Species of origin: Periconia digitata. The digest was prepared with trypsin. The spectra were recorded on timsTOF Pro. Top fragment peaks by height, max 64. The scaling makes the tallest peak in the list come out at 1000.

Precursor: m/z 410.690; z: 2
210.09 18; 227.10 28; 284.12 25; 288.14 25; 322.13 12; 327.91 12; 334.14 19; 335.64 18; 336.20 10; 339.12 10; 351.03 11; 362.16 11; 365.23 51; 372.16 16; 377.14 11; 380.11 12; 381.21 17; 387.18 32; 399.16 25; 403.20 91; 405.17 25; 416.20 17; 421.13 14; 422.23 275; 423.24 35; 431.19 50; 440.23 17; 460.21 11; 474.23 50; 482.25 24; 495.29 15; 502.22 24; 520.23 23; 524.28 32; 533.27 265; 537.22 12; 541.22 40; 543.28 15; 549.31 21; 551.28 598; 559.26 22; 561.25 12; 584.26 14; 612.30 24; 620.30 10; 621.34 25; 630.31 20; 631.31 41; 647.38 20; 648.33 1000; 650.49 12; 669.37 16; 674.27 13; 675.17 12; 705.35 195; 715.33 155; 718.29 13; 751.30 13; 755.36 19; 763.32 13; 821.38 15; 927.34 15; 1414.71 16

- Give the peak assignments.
  y4 422.23; y5 +E 551.28; y6 +P 648.33; y7 +G 705.35; b7 674.27; y5-H2O 533.27; y6-H2O 630.31; y6-NH3 631.31; internal-GPE 284.12; internal-EGFA 405.17; internal-PEGFA 502.22

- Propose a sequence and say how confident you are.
  DGPEGFAK
ID confidence: 0.98
Alternative assignments: none

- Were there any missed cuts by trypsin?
  Zero.

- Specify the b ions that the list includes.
  b7.

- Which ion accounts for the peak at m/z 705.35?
  The m/z 705.35 peak is y7, meaning the last 7 residues (GPEGFAK), charge 1+.

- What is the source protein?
  Pyruvate carboxylase (PDIGIT_LOCUS14674, A0A9W4UVI6), residues 570 to 577.